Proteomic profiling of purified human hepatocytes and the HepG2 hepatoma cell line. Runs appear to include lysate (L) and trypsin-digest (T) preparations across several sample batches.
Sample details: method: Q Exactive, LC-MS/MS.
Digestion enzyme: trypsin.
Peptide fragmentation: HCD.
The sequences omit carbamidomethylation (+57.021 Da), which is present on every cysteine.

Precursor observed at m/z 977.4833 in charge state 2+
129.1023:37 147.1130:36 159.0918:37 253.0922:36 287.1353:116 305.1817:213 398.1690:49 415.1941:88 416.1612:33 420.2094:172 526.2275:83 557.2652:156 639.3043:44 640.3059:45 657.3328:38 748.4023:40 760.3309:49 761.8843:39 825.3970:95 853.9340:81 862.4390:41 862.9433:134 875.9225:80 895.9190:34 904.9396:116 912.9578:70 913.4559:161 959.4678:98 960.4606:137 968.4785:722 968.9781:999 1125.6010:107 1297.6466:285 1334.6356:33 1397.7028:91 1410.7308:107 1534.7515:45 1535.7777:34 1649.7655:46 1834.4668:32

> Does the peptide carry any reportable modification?
No.

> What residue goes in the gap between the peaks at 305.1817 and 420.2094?
The residue mass of aspartate (D) is 115.0269, which matches the gap of 115.0277.

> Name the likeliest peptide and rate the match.
ETGQQIGDEVRALHDTGK (0.99)

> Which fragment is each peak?
y1-H2O: 129.1023
y1: 147.1130
int(HD): 253.0922
int(TGQ): 287.1353
y3: 305.1817
b4-H2O: 398.1690
int(TGQQ): 415.1941
y4: 420.2094
b5-H2O: 526.2275
y5: 557.2652
b6-H2O: 639.3043
b15 2+: 825.3970
y16-NH3 2+: 853.9340
y16 2+: 862.4390
b16 2+: 875.9225
b17-NH3 2+: 895.9190
y17 2+: 912.9578
precursor-H2O 2+: 968.4785
precursor-NH3 2+: 968.9781
y10: 1125.6010
y12: 1297.6466
b13: 1397.7028
y13: 1410.7308
b14: 1534.7515
b15: 1649.7655

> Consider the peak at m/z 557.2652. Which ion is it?
For m/z 557.2652, the assignment is y5: the last 5 residues (HDTGK), charge 1+.